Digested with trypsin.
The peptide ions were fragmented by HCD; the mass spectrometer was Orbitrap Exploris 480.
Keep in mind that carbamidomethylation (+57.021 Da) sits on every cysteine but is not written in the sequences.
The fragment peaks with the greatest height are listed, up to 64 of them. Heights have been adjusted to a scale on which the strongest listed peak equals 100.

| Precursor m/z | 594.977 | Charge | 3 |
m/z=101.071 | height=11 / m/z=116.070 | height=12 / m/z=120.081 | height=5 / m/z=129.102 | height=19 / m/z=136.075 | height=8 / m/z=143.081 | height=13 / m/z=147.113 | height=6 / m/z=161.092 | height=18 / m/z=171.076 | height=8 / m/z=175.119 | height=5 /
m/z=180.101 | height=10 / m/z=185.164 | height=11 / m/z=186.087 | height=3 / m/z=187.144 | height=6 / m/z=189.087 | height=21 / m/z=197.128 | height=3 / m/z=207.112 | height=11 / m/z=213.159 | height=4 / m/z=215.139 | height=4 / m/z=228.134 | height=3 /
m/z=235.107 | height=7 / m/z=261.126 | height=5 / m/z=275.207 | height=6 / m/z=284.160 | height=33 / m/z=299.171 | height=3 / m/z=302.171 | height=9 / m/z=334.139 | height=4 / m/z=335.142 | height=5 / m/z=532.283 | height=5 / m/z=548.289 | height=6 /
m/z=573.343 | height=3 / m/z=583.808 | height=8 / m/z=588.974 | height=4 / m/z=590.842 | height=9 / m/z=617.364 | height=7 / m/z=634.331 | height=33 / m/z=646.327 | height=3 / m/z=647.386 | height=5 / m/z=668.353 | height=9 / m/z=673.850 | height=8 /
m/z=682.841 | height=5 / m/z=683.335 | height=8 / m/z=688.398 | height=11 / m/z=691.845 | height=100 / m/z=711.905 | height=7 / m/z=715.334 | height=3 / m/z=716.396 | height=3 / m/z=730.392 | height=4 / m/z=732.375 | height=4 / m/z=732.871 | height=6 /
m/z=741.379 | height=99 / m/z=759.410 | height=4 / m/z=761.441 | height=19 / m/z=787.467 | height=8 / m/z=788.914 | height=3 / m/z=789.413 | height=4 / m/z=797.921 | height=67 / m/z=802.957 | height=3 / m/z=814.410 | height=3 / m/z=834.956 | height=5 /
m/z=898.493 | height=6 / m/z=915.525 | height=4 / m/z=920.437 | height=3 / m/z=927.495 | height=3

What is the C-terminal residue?
The residue is arginine (R).

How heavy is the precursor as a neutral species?
Result 1781.909 Da; calc: (m/z − 1.00728) × 3.

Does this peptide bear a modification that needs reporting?
None to report.

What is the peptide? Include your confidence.
STLVDTAGRVDKFMSR, probability 99%

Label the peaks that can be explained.
ion	m/z
imm. F	120.081
a2	161.092
b2-18	171.076
y1	175.119
internal LV-28	185.164
internal TL-28	187.144
b2	189.087
internal TL-18	197.128
internal LV	213.159
internal TL	215.139
b3-18	284.160
b3	302.171
y14^3	532.283
y9^2	548.289
y10^2	583.808
parent-18^3	588.974
y11^2	634.331
y5	668.353
y12-18^2	682.841
y12-17^2	683.335
y12^2	691.845
y13-18^2	732.375
y13-17^2	732.871
y13^2	741.379
y14-18^2	788.914
y14-17^2	789.413
y14^2	797.921